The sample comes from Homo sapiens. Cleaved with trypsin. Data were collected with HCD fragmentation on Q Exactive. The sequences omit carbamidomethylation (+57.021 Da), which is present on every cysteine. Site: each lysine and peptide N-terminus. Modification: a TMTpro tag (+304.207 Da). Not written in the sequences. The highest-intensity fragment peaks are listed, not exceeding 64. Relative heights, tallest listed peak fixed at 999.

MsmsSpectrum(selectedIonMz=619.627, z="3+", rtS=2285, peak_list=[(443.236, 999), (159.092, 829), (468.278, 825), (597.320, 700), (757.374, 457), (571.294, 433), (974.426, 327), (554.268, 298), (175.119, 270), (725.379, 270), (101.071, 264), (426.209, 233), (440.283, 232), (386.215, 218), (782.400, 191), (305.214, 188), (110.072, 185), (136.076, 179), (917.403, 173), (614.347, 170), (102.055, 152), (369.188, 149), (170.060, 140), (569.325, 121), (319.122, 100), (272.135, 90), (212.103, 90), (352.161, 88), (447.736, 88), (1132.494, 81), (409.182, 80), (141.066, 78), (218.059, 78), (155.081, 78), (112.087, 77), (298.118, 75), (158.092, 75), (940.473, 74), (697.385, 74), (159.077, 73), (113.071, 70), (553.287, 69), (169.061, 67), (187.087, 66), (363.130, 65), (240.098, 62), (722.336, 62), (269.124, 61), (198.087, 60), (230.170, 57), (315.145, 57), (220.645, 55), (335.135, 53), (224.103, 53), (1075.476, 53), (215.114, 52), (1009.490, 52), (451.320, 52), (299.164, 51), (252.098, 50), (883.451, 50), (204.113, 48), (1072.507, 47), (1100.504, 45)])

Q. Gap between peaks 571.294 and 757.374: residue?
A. Taking the difference yields 186.080, in agreement with tryptophan (W), residue mass 186.079.

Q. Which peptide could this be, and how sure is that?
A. YEQGTGCWQGPNR (0.99)

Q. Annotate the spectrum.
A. y(4) 443.236; imm(W) 159.092; b(1) 468.278; b(2) 597.320; y(6) 757.374; y(5) 571.294; y(8) 974.426; y(5)-NH3 554.268; y(1) 175.119; b(3) 725.379; imm(Q) 101.071; y(4)-NH3 426.209; a(1) 440.283; y(3) 386.215; b(4) 782.400; cleaved tag 305.214; imm(Y) 136.076; y(7) 917.403; imm(E) 102.055; y(3)-NH3 369.188; a(2) 569.325; y(2)-NH3 272.135; internal PN 212.103; y(10) 1132.494; internal GT-H2O 141.066; internal GC 218.059; internal GP 155.081; imm(R-NH3) 112.087; y(1)-NH3 158.092; b(6) 940.473; a(3) 697.385; internal GT 159.077; internal GPN 269.124; internal WQ 315.145; y(9) 1075.476; b(5) 883.451; a(7) 1072.507; b(7) 1100.504

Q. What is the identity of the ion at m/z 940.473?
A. m/z 940.473 is b(6): the first 6 residues (YEQGTG), charge 1+.

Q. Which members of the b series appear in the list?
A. b1, b2, b3, b4, b5, b6 and b7.